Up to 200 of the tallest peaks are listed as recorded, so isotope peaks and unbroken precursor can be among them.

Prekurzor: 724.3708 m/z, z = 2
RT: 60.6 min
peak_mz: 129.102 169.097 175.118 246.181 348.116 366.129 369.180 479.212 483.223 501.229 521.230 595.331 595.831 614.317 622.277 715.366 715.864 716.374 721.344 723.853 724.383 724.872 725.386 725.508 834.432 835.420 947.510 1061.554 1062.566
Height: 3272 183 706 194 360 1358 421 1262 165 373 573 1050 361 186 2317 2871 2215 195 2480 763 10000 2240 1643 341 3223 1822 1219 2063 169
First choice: EEKNILVTSGSDR - 99%
Modifications: none
Monoisotopic mass: 1446.7314 Da
Mass error: -3.0 ppm
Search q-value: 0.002
Neutral mass: 1446.727 Da
Cleavage: one end was not made by the enzyme
Residues the ladder does not order: S9-D12
Matched peaks: y1 175.118; b3-H2O 369.180; b4-H2O 483.223; b4 501.229; y5 521.230; y11(2+) 595.331; y11(2+) iso1 595.831; b5 614.317; y6 622.277; precursor-H2O(2+) 715.366; precursor-H2O(2+) iso1 715.864; y7 721.344; y8 834.432; y9 947.510; y10 1061.554; y10 iso1 1062.566

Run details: Species of origin: Pseudomonas putida KT2440. Recorded for this sample: strain: PaW85 (KT2440 isogenic); material: whole cells; genotype: wild type; medium: M9 glucose + casamino acids; time: mid-log phase. Proteins were subjected to digestion with trypsin. Run on LTQ Orbitrap XL.